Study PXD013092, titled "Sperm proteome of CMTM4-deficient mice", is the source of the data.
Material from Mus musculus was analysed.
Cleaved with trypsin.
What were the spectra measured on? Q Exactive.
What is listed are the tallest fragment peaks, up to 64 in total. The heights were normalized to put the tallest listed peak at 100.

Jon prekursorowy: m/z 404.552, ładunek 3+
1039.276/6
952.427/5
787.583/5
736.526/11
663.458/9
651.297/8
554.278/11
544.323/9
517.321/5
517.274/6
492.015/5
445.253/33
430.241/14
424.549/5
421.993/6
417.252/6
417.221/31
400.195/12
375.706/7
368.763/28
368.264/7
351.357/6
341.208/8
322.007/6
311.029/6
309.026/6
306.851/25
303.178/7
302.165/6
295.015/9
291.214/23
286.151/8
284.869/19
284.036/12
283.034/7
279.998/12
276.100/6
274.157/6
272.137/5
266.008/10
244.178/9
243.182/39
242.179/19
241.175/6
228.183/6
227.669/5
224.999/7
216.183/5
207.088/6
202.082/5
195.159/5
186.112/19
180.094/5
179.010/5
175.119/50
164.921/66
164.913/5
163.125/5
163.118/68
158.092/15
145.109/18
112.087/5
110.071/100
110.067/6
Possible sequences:
* [iTRAQ4plex]-VSNVNHNQR [0.99]
Modifications: an iTRAQ 4-plex tag on the N-terminus; Elemental formula: C46[13C]3H82N19[15N]O16; Explained intensity: 36%; Protein match: Large ribosomal subunit protein uL2m (Mrpl2, Q9D773); Protein's organism: Mus musculus; Order not fixed by the main ion series: S2-N3
Fragment matches:
110.071 → imm. H
175.119 → y_1
445.253 → b_3
417.221 → y_3
145.109 → cleaved tag
158.092 → y_1-NH3
400.195 → y_3-NH3
554.278 → y_4
544.323 → b_4
244.178 → b_1
286.151 → y_2-NH3
651.297 → y_5-NH3
303.178 → y_2
112.087 → imm. R-NH3
216.183 → a_1